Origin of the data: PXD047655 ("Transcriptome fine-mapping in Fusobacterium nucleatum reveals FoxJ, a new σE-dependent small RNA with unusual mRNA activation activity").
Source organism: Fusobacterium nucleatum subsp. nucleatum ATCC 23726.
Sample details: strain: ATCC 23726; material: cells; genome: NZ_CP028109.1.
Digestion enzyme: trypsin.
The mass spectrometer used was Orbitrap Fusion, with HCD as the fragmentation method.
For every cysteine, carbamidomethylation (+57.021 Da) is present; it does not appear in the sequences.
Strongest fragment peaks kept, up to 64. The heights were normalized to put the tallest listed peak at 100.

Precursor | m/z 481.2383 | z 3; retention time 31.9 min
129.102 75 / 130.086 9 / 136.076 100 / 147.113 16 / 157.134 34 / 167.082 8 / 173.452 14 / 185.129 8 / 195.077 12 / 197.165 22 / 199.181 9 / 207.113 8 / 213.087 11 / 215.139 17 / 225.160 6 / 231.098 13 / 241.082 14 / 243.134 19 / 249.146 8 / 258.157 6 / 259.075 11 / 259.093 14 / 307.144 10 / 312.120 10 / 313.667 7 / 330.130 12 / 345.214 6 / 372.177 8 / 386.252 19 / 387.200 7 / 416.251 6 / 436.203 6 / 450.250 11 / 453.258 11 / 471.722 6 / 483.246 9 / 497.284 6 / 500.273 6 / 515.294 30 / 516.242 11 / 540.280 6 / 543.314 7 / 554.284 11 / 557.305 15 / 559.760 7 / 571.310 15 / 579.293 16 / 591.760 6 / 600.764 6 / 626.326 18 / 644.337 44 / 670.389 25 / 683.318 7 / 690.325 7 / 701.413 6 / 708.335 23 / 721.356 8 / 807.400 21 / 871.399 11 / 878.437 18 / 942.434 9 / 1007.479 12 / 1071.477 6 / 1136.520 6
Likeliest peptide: KIEEAYEEM(+15.99)RK
Chance of being right: 0.99
Intensity explained: 59%
Protein: Small ribosomal subunit protein uS2 (rpsB, Q8RIH7)
Position in protein: 49-59
Taxon: Fusobacterium nucleatum
Order not fixed by the main ion series: K1-I2, M9-R10
What each peak is: 129.102: y1-H2O | 130.086: y1-NH3 | 136.076: imm(Y) | 147.113: y1 | 225.160: b2-NH3 | 312.120: int(EEA-H2O) | 330.130: int(EEA) | 372.177: int(IEE) | 386.252: y3-CH4SO | 436.203: y6++ | 450.250: y3 | 471.722: y7++ | 483.246: b4-NH3 | 500.273: b4 | 515.294: y4-CH4SO | 543.314: a5 | 554.284: b5-NH3 | 571.310: b5 | 579.293: y4 | 591.760: y9-H2O++ | 600.764: y9++ | 644.337: y5-CH4SO | 690.325: y5-H2O | 708.335: y5 | 721.356: parent++ | 807.400: y6-CH4SO | 871.399: y6 | 878.437: y7-CH4SO | 942.434: y7 | 1007.479: y8-CH4SO | 1071.477: y8 | 1136.520: y9-CH4SO